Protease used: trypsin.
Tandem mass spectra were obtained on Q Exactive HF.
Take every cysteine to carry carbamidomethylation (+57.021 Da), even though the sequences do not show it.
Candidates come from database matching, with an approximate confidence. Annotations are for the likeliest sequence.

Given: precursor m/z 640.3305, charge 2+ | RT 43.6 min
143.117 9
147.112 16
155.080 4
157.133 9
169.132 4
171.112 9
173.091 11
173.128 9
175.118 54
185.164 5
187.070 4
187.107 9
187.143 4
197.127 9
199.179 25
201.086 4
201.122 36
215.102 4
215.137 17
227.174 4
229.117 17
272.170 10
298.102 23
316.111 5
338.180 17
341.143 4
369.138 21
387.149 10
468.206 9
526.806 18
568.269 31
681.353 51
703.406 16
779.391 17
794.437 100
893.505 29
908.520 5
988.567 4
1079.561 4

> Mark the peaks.
- 175.118: y1 +R
- 338.180: y2 +Y
- 568.269: y4 +TE
- 681.353: y5 +L
- 794.437: y6 +L
- 893.505: y7 +V
- 1079.561: y9 +DA
- 201.086: b2 +Q[+0.9840]A
- 316.111: b3 +D
- 387.149: b4 +A
- 298.102: b3-H2O
- 369.138: b4-H2O
- 468.206: b5-H2O
- 173.091: a2
- 143.117: int AV-CO
- 171.112: int AV
- 187.070: int AD
- 187.143: int LT-CO
- 197.127: int LT-H2O
- 199.179: int LL-CO
- 215.137: int LT
- 227.174: int LL

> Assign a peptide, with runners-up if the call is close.
Q[+0.9840]ADAVLLTEYR
Confidence in the match: near certain, 99%

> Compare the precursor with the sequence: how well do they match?
The theoretical m/z is 640.3301, which gives an error of +0.7 ppm.

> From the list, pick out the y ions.
y1, y2, y4, y5, y6, y7 and y9.

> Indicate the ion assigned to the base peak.
Peak m/z 794.437 -> y6: the last 6 residues (LLTEYR), charge 1+.